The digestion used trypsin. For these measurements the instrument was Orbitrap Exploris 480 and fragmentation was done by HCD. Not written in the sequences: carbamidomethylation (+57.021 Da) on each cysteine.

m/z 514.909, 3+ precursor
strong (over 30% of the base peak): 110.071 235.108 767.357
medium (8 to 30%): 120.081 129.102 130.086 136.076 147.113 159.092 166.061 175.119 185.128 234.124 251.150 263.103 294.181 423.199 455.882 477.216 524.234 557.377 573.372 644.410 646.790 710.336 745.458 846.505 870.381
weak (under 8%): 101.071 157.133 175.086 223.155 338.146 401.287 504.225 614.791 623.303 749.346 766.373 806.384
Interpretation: LHGDLHDFM(ox)QWK, 0.90
Mods: oxidation on M9 | Chemical formula: C70H99N19O19S | Calculated mass: 1541.7085 Da | Intensity explained: 34% | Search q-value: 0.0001 | Observed mass: 1541.705 Da | Residues the ladder does not order: G3-D4, D7-W11
Interpreted peaks: 101.071 -> Imm-Q, 110.071 -> Imm-H, 120.081 -> Imm-F, 129.102 -> y1-H2O, 130.086 -> y1-NH3, 147.113 -> y1, 159.092 -> Imm-W, 223.155 -> a2, 251.150 -> b2, 423.199 -> b4, 477.216 -> y11^3, 504.225 -> y7^2, 614.791 -> y10-CH4SO^2, 646.790 -> y10^2, 806.384 -> y6-CH4SO, 870.381 -> y6